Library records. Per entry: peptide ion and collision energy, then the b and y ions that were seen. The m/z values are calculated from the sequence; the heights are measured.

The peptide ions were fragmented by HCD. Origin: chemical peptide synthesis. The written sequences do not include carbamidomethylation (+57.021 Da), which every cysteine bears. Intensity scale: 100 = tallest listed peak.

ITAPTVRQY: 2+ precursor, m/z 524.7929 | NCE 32
<peaks>
182.08 ... 4 "y1"
215.14 ... 16 "b2"
286.18 ... 1 "b3"
310.14 ... 1 "y2"
333.68 ... 1 "y5^2"
382.21 ... 70 "y6^2"
417.73 ... 6 "y7^2"
466.24 ... 7 "y3"
565.31 ... 13 "y4"
583.34 ... 1 "b6"
666.36 ... 29 "y5"
739.45 ... 1 "b7"
763.41 ... 100 "y6"
834.45 ... 59 "y7"
867.50 ... 1 "b8"
935.49 ... 31 "y8"
</peaks>

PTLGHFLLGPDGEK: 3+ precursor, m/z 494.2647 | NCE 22
<peaks>
147.11 ... 12 "y1"
199.11 ... 20 "b2"
253.64 ... 17 "b5^2"
273.13 ... 4 "y5^2"
301.64 ... 7 "y6^2"
327.17 ... 74 "b6^2"
333.18 ... 22 "y3"
358.18 ... 6 "y7^2"
383.72 ... 100 "b7^2"
414.73 ... 6 "y8^2"
440.26 ... 60 "b8^2"
468.77 ... 19 "b9^2"
488.26 ... 45 "y9^2"
506.27 ... 34 "b5"
545.26 ... 25 "y5"
556.79 ... 10 "y10^2"
574.81 ... 19 "b11^2"
585.30 ... 17 "y11^2"
602.28 ... 82 "y6"
653.34 ... 22 "b6"
667.84 ... 10 "b13^2"
692.37 ... 83 "y13^2"
715.36 ... 85 "y7"
766.42 ... 16 "b7"
828.45 ... 22 "y8"
879.51 ... 5 "b8"
</peaks>

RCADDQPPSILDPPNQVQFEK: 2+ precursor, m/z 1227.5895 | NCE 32
<peaks>
147.11 ... 2 "y1"
276.16 ... 2 "y2"
388.18 ... 1 "b3"
423.22 ... 7 "y3"
503.20 ... 11 "b4"
551.28 ... 8 "y4"
618.23 ... 43 "b5"
650.35 ... 5 "y5"
746.29 ... 20 "b6"
778.41 ... 2 "y6"
843.34 ... 3 "b7"
892.45 ... 3 "y7"
902.92 ... 2 "b16^2"
952.45 ... 2 "b17^2"
989.51 ... 5 "y8"
1016.48 ... 1 "b18^2"
1027.43 ... 2 "b9"
1069.52 ... 9 "y19^2"
1086.56 ... 100 "y9"
1090.02 ... 1 "b19^2"
1140.51 ... 5 "b10"
1201.58 ... 3 "y10"
1253.59 ... 9 "b11"
1314.67 ... 1 "y11"
1368.62 ... 98 "b12"
1465.67 ... 2 "b13"
1611.84 ... 1 "y14"
1708.89 ... 2 "y15"
1804.83 ... 1 "b16"
1836.95 ... 1 "y16"
1903.90 ... 1 "b17"
</peaks>

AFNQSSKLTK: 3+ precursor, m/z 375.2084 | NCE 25
<peaks>
147.11 ... 12 "y1"
181.13 ... 1 "y3^2"
219.11 ... 17 "b2"
245.17 ... 1 "y4^2"
248.16 ... 10 "y2"
288.69 ... 1 "y5^2"
332.21 ... 4 "y6^2"
333.16 ... 1 "b3"
361.24 ... 8 "y3"
396.23 ... 12 "y7^2"
438.73 ... 1 "b8^2"
453.26 ... 100 "y8^2"
461.21 ... 1 "b4"
489.34 ... 2 "y4"
526.79 ... 51 "y9^2"
548.25 ... 1 "b5"
576.37 ... 7 "y5"
663.40 ... 33 "y6"
763.37 ... 1 "b7"
791.46 ... 6 "y7"
876.46 ... 1 "b8"
905.51 ... 1 "y8"
</peaks>

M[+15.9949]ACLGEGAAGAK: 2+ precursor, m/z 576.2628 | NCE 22
<peaks>
147.11 ... 6 "y1"
218.15 ... 4 "y2"
219.08 ... 48 "b2"
275.17 ... 12 "y3"
330.67 ... 2 "y8^2"
346.21 ... 9 "y4"
379.11 ... 51 "b3"
417.25 ... 2 "y5"
467.23 ... 23 "y10^2"
474.27 ... 22 "y6"
492.19 ... 24 "b4"
549.22 ... 5 "b5"
603.31 ... 14 "y7"
660.33 ... 100 "y8"
678.26 ... 8 "b6"
773.42 ... 54 "y9"
806.32 ... 5 "b8"
877.35 ... 4 "b9"
933.45 ... 73 "y10"
1004.48 ... 13 "y11"
</peaks>

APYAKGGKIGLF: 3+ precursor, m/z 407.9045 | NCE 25
<peaks>
166.09 ... 46 "y1"
169.10 ... 11 "b2"
266.15 ... 1 "b5^2"
279.17 ... 3 "y2"
332.16 ... 9 "b3"
403.20 ... 2 "b4"
410.26 ... 11 "y8^2"
445.78 ... 15 "y9^2"
527.31 ... 76 "y10^2"
528.81 ... 3 "b11^2"
575.83 ... 100 "y11^2"
634.39 ... 3 "y6"
691.41 ... 22 "y7"
819.51 ... 9 "y8"
890.55 ... 11 "y9"
1053.61 ... 2 "y10"
</peaks>

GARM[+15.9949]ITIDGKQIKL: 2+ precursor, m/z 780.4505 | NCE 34
<peaks>
129.07 ... 7 "b2"
260.20 ... 100 "y2"
285.17 ... 14 "b3"
373.28 ... 17 "y3"
501.34 ... 8 "y4"
530.28 ... 9 "b10^2"
545.29 ... 12 "b5"
594.31 ... 59 "b11^2"
646.33 ... 10 "b6"
650.86 ... 20 "b12^2"
686.46 ... 16 "y6"
714.90 ... 16 "b13^2"
759.42 ... 27 "b7"
874.45 ... 51 "b8"
931.47 ... 22 "b9"
1059.56 ... 30 "b10"
1187.62 ... 15 "b11"
</peaks>

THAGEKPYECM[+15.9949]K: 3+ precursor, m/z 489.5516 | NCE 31
<peaks>
147.11 ... 16 "y1"
239.11 ... 100 "b2"
310.15 ... 22 "b3"
367.17 ... 6 "b4"
422.17 ... 32 "y6^2"
454.18 ... 4 "y3"
486.22 ... 6 "y7^2"
496.22 ... 20 "b5"
579.25 ... 10 "y9^2"
587.25 ... 5 "b10^2"
614.77 ... 89 "y10^2"
624.31 ... 8 "b6"
683.30 ... 11 "y11^2"
746.28 ... 16 "y5"
843.34 ... 45 "y6"
</peaks>

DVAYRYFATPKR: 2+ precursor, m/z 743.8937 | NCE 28
<peaks>
175.12 ... 44 "y1"
215.10 ... 4 "b2"
286.14 ... 5 "b3"
400.27 ... 6 "y3"
501.31 ... 2 "y4"
519.80 ... 2 "y8^2"
572.35 ... 3 "y5"
601.33 ... 3 "y9^2"
605.30 ... 3 "b5"
636.85 ... 6 "y10^2"
686.38 ... 100 "y11^2"
719.42 ... 5 "y6"
882.48 ... 9 "y7"
915.44 ... 1 "b7"
986.47 ... 2 "b8"
1087.52 ... 7 "b9"
1312.67 ... 28 "b11"
</peaks>

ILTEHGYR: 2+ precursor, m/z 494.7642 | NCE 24
<peaks>
175.12 ... 3 "y1"
227.18 ... 36 "b2"
266.63 ... 6 "y4^2"
326.18 ... 1 "b6^2"
328.22 ... 6 "b3"
331.16 ... 3 "y5^2"
338.18 ... 2 "y2"
381.68 ... 66 "y6^2"
395.20 ... 14 "y3"
438.22 ... 55 "y7^2"
457.27 ... 2 "b4"
532.26 ... 26 "y4"
594.32 ... 4 "b5"
651.35 ... 1 "b6"
661.31 ... 17 "y5"
762.35 ... 100 "y6"
814.41 ... 2 "b7"
875.44 ... 12 "y7"
</peaks>